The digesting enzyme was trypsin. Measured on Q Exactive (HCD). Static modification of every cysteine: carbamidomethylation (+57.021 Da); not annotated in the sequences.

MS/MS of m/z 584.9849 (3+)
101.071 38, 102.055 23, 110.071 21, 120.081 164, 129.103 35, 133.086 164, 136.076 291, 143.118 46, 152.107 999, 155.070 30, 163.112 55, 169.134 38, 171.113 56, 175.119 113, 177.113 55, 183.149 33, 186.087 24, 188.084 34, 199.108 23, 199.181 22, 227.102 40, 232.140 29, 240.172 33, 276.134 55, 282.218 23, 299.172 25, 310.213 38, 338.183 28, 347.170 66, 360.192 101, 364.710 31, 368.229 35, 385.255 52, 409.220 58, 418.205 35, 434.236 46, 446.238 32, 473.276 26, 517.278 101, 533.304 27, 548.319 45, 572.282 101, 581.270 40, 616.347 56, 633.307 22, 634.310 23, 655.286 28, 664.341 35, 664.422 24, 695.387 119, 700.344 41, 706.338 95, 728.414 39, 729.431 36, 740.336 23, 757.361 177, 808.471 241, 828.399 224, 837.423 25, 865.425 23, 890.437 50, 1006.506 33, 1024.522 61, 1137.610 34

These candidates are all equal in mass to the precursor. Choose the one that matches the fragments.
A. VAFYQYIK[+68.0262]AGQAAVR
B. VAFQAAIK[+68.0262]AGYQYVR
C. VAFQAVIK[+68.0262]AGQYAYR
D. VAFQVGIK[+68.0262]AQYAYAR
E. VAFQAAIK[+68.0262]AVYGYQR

Result: C, VAFQAVIK[+68.0262]AGQYAYR. Totals of matched b and y ions: 2 for A, 4 for B, 14 for C, 4 for D and 4 for E.

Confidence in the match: confident
Peak assignments:
175.12 y1+
338.18 y2+
409.22 y3+
572.28 y4+
700.34 y5+
757.36 y6+
828.40 y7+
1024.52 y8+
1137.61 y9+
171.11 b2+
446.24 b4+
517.28 b5+
616.35 b6+
729.43 b7+
740.34 y6-NH3+
143.12 a2+
299.17 internal QAV
347.17 internal AFQ
101.07 imm. Q
120.08 imm. F
136.08 imm. Y